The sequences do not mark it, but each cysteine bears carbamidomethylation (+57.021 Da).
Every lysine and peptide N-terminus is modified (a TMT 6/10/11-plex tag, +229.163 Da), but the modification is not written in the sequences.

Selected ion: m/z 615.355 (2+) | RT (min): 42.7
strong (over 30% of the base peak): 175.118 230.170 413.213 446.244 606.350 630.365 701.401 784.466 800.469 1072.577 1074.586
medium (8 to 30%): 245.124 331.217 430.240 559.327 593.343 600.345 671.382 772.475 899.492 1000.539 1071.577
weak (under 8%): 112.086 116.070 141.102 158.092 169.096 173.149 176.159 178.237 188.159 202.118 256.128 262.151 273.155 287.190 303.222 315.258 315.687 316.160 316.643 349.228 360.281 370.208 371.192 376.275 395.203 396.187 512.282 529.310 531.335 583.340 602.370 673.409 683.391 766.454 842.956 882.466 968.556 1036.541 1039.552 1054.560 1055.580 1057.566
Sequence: TDLAAVPASR (prob. 99%)
Modified residues: only the fixed ones
Theoretical neutral mass: 1228.6978 Da
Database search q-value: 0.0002
Protein match: Isovaleryl-CoA dehydrogenase, mitochondrial (IVD, A0ABI7Y7Z3)
Precursor neutral mass: 1228.695 Da
Residues the ladder does not order: P7-A8
Peak labels: 112.086 is R-NH3 immonium, 141.102 is int. PA-CO, 158.092 is y1-NH3, 169.096 is int. PA, 175.118 is y1, 230.170 is tag ion, 245.124 is y2-NH3, 256.128 is int. PAS, 262.151 is y2, 303.222 is a1, 316.160 is y3-NH3, 331.217 is b1, 371.192 is int. DLAA, 413.213 is y4-NH3, 430.240 is y4, 446.244 is b2, 512.282 is y5-NH3, 529.310 is y5, 531.335 is a3, 559.327 is b3, 600.345 is y6, 602.370 is a4, 606.350 is parent-H2O++, 630.365 is b4, 671.382 is y7, 673.409 is a5, 683.391 is b5-H2O, 701.401 is b5, 766.454 is y8-H2O, 772.475 is a6, 784.466 is y8, 800.469 is b6, 882.466 is y9-NH3, 899.492 is y9, 968.556 is b8

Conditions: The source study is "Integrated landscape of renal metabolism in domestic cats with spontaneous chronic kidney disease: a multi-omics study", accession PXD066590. Species of origin: Felis catus. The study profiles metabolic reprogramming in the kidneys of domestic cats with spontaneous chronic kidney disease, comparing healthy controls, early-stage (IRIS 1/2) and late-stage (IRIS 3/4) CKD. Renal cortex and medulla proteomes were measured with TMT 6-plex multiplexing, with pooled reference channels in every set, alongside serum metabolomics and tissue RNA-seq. Sample details: material: kidney cortex. Protein digestion was performed with trypsin. The mass spectrometer was Orbitrap Fusion Lumos.